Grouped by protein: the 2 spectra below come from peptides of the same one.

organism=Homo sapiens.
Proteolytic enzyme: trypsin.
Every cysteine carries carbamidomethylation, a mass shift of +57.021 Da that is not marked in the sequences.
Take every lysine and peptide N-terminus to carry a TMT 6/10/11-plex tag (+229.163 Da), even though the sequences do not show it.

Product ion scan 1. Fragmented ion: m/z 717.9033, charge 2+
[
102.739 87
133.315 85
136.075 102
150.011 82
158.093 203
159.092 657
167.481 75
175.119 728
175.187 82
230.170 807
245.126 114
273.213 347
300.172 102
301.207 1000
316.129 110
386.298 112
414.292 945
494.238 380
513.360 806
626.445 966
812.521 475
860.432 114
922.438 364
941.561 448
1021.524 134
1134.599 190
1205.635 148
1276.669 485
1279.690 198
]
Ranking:
* ALVLWEMTSR	secure, 99%
Matched peaks:
[
102.739 87 "?"
133.315 85 "?"
136.075 102 "?"
150.011 82 "?"
158.093 203 "y1-NH3+"
159.092 657 "imm. W"
167.481 75 "?"
175.119 728 "y1+"
175.187 82 "?"
230.170 807 "tag ion"
245.126 114 "y2-NH3+"
273.213 347 "a1+"
300.172 102 "internal LW"
301.207 1000 "b1+"
316.129 110 "internal WE"
386.298 112 "a2+"
414.292 945 "b2+"
494.238 380 "y4+"
513.360 806 "b3+"
626.445 966 "b4+"
812.521 475 "b5+"
860.432 114 "?"
922.438 364 "y7+"
941.561 448 "b6+"
1021.524 134 "y8+"
1134.599 190 "y9+"
1205.635 148 "?"
1276.669 485 "?"
1279.690 198 "?"
]

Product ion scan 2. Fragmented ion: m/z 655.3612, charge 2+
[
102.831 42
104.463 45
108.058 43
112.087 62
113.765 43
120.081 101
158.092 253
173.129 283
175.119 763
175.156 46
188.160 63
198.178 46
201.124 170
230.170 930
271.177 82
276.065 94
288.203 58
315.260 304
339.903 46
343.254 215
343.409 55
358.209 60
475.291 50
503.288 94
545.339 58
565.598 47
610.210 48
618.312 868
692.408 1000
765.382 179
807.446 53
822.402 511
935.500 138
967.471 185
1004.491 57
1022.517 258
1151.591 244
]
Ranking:
* LCDFGLSLR	secure, 99%
Matched peaks:
[
102.831 42 "?"
104.463 45 "?"
108.058 43 "?"
112.087 62 "imm. R-NH3"
113.765 43 "?"
120.081 101 "imm. F"
158.092 253 "y1-NH3+"
173.129 283 "internal LS-CO"
175.119 763 "y1+"
175.156 46 "?"
188.160 63 "?"
198.178 46 "?"
201.124 170 "internal LS"
230.170 930 "tag ion"
271.177 82 "y2-NH3+"
276.065 94 "internal CD"
288.203 58 "y2+"
315.260 304 "a1+"
339.903 46 "?"
343.254 215 "b1+"
343.409 55 "?"
358.209 60 "y3-NH3+"
475.291 50 "a2+"
503.288 94 "b2+"
545.339 58 "y5+"
565.598 47 "?"
610.210 48 "?"
618.312 868 "b3+"
692.408 1000 "y6+"
765.382 179 "b4+"
807.446 53 "?"
822.402 511 "b5+"
935.500 138 "?"
967.471 185 "y8+"
1004.491 57 "?"
1022.517 258 "b7+"
1151.591 244 "?"
]

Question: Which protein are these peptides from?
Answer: TGF-beta receptor type-2 (TGFBR2, P37173).

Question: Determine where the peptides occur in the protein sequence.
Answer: LCDFGLSLR (395-403), ALVLWEMTSR (451-460).

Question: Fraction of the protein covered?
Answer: 19 out of 567 residues (3%).